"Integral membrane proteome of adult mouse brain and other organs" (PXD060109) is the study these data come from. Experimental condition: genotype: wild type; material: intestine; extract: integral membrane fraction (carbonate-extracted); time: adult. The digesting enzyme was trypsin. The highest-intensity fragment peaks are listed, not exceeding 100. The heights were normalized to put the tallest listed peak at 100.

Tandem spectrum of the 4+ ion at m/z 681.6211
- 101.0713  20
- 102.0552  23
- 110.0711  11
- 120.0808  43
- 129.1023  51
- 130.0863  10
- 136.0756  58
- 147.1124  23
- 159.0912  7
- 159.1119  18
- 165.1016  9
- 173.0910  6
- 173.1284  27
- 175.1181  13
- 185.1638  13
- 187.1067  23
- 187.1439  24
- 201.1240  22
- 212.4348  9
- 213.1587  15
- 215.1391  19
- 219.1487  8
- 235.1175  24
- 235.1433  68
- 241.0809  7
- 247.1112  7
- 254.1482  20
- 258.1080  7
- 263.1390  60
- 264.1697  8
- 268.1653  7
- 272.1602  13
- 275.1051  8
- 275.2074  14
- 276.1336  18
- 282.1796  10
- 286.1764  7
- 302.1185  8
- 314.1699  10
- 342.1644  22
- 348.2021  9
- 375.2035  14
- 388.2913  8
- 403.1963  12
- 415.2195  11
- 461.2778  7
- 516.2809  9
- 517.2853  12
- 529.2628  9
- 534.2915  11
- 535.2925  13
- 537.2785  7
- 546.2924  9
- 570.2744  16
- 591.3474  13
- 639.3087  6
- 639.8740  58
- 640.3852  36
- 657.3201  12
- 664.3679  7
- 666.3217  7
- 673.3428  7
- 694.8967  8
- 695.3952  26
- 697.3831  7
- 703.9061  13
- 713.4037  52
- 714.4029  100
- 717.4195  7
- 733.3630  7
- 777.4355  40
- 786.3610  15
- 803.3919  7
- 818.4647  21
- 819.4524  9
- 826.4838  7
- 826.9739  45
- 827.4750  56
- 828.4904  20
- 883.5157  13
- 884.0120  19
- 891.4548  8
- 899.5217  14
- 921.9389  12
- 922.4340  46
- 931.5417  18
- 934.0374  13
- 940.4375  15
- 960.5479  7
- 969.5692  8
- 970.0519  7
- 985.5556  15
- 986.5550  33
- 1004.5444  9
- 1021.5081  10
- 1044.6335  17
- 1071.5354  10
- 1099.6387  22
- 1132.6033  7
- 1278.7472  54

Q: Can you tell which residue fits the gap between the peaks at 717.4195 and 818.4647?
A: The step is 101.0452; threonine (T) has residue mass 101.0477 and matches it.

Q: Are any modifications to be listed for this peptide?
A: Nope.

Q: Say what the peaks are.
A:
m/z 147.1124: y1+
m/z 275.2074: y2+
m/z 388.2913: y3+
m/z 717.4195: y6+
m/z 818.4647: y7+
m/z 931.5417: y8+
m/z 1044.6335: y9+
m/z 591.3474: y10++
m/z 1278.7472: y11+
m/z 639.8740: y11++
m/z 703.9061: y12++
m/z 777.4355: y13++
m/z 826.9739: y14++
m/z 883.5157: y15++
m/z 934.0374: y16++
m/z 969.5692: y17++
m/z 187.1067: b2+
m/z 415.2195: b4+
m/z 529.2628: b5+
m/z 657.3201: b6+
m/z 786.3610: b7+
m/z 1071.5354: b10+
m/z 129.1023: y1-H2O+
m/z 130.0863: y1-NH3+
m/z 694.8967: y12-H2O++
m/z 695.3952: y12-NH3++
m/z 960.5479: y17-H2O++
m/z 282.1796: b3-H2O+
m/z 639.3087: b6-H2O+
m/z 940.4375: b9-H2O+
m/z 159.1119: a2+
m/z 268.1653: internal-ATI-H2O
m/z 286.1764: internal-ATI
m/z 348.2021: internal-PHL
m/z 375.2035: internal-VFQ
m/z 461.2778: internal-TIVF
m/z 101.0713: immonium Q
m/z 102.0552: immonium E
m/z 110.0711: immonium H
m/z 120.0808: immonium F
m/z 827.4750: y14++ isotope
m/z 884.0120: y15++ isotope

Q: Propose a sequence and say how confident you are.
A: VSLDNQEATIVFQPHLITAEEIKK [0.99]

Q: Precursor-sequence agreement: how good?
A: By calculation the m/z is 681.6208, which means an error of +0.4 ppm.

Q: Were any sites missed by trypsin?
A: 1 altogether: after K23.